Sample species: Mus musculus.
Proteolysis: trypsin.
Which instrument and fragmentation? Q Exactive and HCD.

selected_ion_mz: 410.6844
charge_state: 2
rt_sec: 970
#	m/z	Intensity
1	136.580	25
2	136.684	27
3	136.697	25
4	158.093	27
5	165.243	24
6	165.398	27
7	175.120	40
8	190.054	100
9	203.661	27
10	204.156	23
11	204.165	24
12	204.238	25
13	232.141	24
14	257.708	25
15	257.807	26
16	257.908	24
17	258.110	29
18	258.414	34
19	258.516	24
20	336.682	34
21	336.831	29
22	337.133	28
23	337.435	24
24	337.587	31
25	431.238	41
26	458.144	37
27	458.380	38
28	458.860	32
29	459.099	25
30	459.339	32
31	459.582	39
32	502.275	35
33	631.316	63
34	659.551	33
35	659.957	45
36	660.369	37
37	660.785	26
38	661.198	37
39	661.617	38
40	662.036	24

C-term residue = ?
R, arginine.

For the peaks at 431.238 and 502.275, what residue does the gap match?
The interval measures 71.037 and matches alanine (A), residue mass 71.037.

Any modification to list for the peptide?
Yes. Modification entry: acetylation on the N-terminus and oxidation on M1.

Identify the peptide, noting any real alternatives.
(+42.01)-M(+15.99)EAAQGR
Match confidence: 99%

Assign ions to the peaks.
  158.093 y1-NH3
  175.120 y1
  190.054 b1
  232.141 y2
  431.238 y4
  502.275 y5
  631.316 y6

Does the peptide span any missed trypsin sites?
None.

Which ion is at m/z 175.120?
m/z 175.120 is y1: the last residue (R), charge 1+.

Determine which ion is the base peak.
You are looking at b1 at m/z 190.054, which corresponds to the first residue (M), charge 1+.